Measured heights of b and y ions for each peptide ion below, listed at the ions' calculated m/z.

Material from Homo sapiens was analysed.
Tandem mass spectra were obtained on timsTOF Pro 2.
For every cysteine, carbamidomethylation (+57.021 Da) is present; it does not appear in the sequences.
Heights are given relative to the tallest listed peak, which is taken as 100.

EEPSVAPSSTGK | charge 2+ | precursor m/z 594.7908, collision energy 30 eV
356.145 9 b3
392.214 23 y4
576.299 100 y6
647.336 90 y7
746.404 25 y8
833.436 54 y9
930.489 54 y10
1042.469 24 b11

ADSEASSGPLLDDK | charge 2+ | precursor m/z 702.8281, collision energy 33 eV
262.140 36 y2
274.103 30 b3
377.167 54 y3
403.146 43 b4
474.183 30 b5
490.251 40 y4
561.215 20 b6
648.247 43 b7
700.388 41 y6
705.269 26 b8
757.409 82 y7
802.321 17 b9
844.441 68 y8
915.405 27 b10
931.473 100 y9
1002.510 42 y10
1028.490 15 b11
1131.553 4 y11
1143.516 4 b12
1218.585 19 y12
1258.543 9 b13
1333.612 10 y13

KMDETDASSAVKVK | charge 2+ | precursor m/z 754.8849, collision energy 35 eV
473.345 76 y4
605.260 38 b5
718.446 73 y7
789.483 100 y8
904.510 13 y9
1005.557 25 y10
1249.627 45 y12
1380.667 29 y13

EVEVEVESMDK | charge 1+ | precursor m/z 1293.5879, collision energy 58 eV
358.161 62 b3
457.229 29 b4
480.212 60 y4
586.272 96 b5
609.255 41 y5
685.340 62 b6
708.323 59 y6
814.383 100 b7
837.366 28 y7
901.415 63 b8
1147.482 27 b10
1164.545 22 y10

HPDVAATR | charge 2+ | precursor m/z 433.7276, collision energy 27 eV
235.119 20 b2
347.204 2 y3
350.146 6 b3
418.241 12 y4
449.214 2 b4
517.309 35 y5
520.251 5 b5
591.289 2 b6
632.336 48 y6
692.336 3 b7
729.389 100 y7

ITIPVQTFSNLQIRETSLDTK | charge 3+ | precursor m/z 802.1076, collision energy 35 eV
215.139 17 b2
248.160 17 y2
328.223 22 b3
425.276 16 b4
524.344 11 b5
563.304 3 y5
595.822 7 y10(2+)
652.403 6 b6
664.351 13 y6
709.386 14 y12(2+)
752.902 15 y13(2+)
753.451 13 b7
793.394 7 y7
826.436 29 y14(2+)
876.960 36 y15(2+)
921.510 20 b16(2+)
940.989 35 y16(2+)
949.495 13 y8
990.523 19 y17(2+)
1039.050 100 y18(2+)
1062.579 11 y9
1095.592 14 y19(2+)
1101.594 6 b10
1146.116 22 y20(2+)
1504.797 11 y13

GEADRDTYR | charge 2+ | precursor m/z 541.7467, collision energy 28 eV
338.182 97 y2
439.230 77 y3
554.257 100 y4
644.263 97 b6
745.311 60 b7
908.374 81 b8

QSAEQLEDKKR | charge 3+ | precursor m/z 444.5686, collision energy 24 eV
216.158 39 y3(2+)
273.672 30 y4(2+)
287.135 23 b3
303.214 32 y2
338.193 40 y5(2+)
394.735 32 y6(2+)
416.178 17 b4
431.309 36 y3
458.764 64 y7(2+)
523.285 31 y8(2+)
544.236 15 b5
546.336 42 y4
558.804 100 y9(2+)
602.320 53 y10(2+)
657.320 23 b6
675.378 30 y5
788.462 9 y6
901.390 14 b8
916.521 9 y7

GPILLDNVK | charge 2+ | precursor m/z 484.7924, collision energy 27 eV
246.181 43 y2
268.166 49 b3
475.251 100 y4
588.335 46 y5
701.419 97 y6
723.404 71 b7
814.503 41 y7
822.472 71 b8

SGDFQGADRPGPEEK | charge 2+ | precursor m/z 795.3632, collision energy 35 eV
276.155 63 y2
502.251 51 y4
535.215 64 b5
592.236 99 b6
656.325 51 y6
663.273 29 b7
778.300 78 b8
927.453 51 y8
934.401 67 b9
998.490 17 y9
1031.454 33 b10
1055.512 100 y10
1183.570 26 y11
1314.571 74 b13

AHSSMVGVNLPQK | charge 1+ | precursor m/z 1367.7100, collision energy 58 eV
372.224 34 y3
383.167 59 b4
485.308 36 y4
514.208 37 b5
599.351 54 y5
613.276 39 b6
670.298 51 b7
698.420 29 y6
755.441 52 y7
769.366 16 b8
854.509 30 y8
883.409 100 b9
985.550 30 y9
996.493 70 b10
1072.582 45 y10
1159.614 31 y11

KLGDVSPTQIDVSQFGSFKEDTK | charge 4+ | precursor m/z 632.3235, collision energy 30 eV
363.187 35 y3
399.721 61 b8(2+)
414.235 30 b4
456.227 18 y8(2+)
463.751 38 b9(2+)
492.230 11 y4
513.303 25 b5
577.806 22 b11(2+)
593.791 24 y10(2+)
600.335 67 b6
620.325 15 y5
627.340 44 b12(2+)
637.307 41 y11(2+)
686.841 28 y12(2+)
697.388 25 b7
744.354 100 y13(2+)
767.393 23 y6
798.436 31 b8
800.896 72 y14(2+)
854.425 22 y7
864.926 23 y15(2+)
911.447 22 y8
915.449 22 y16(2+)
926.494 69 b9
963.976 41 y17(2+)
1039.578 18 b10
1058.515 33 y9
1143.050 8 y21(2+)
1186.574 15 y10
1273.606 17 y11
1487.701 4 y13

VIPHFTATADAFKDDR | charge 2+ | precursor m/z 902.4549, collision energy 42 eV
213.160 96 b2
447.271 88 b4
533.268 63 y4
594.340 75 b5
695.388 63 b6
751.373 63 y6
866.400 32 y7
867.472 87 b8
937.437 78 y8
938.509 72 b9
1053.536 100 b10
1109.522 38 y10
1210.570 38 y11
1271.642 16 b12
1357.638 43 y12

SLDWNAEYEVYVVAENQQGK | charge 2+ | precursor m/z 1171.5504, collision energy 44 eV
574.294 81 y5
774.374 85 y7
972.511 45 y9
1108.458 89 b9
1370.590 100 b11